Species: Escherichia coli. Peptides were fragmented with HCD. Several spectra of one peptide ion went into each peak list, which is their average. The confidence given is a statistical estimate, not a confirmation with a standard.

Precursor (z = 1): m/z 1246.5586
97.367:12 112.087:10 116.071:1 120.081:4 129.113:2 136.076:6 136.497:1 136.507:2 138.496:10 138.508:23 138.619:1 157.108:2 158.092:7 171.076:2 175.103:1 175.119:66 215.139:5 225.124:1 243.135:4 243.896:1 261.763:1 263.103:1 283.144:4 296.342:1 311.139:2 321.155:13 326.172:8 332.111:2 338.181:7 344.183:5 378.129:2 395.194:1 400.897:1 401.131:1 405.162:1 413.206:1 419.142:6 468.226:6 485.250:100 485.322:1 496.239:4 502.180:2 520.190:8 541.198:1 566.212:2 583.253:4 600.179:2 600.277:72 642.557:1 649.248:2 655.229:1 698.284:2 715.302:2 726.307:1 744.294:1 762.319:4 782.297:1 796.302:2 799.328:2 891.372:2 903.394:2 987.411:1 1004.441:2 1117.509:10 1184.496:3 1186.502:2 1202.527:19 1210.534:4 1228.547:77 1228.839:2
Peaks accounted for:
485.250: y3
1228.547: parent-H2O
600.277: y4
175.119: y1
1117.509: y9
112.087: imm(R-NH3)
338.181: y2
419.142: internal STDD
136.076: imm(Y)
215.139: a2
344.183: b3
243.135: b2
762.319: b7
283.144: internal FY-CO
120.081: imm(F)
715.302: y5
378.129: internal DDF
157.108: y1-H2O
129.113: imm(R)
799.328: y6-NH3
1004.441: y8
332.111: internal TDD
698.284: y5-NH3
891.372: b8-H2O
311.139: internal FY
903.394: y7
744.294: b7-H2O
405.162: internal TSTD
987.411: y8-NH3
541.198: internal DDFY
263.103: internal DF
Rank 1: EITSTDDFYR
Confidence in the match: high
Explained intensity: 72%; Bonds covered: 8 of 9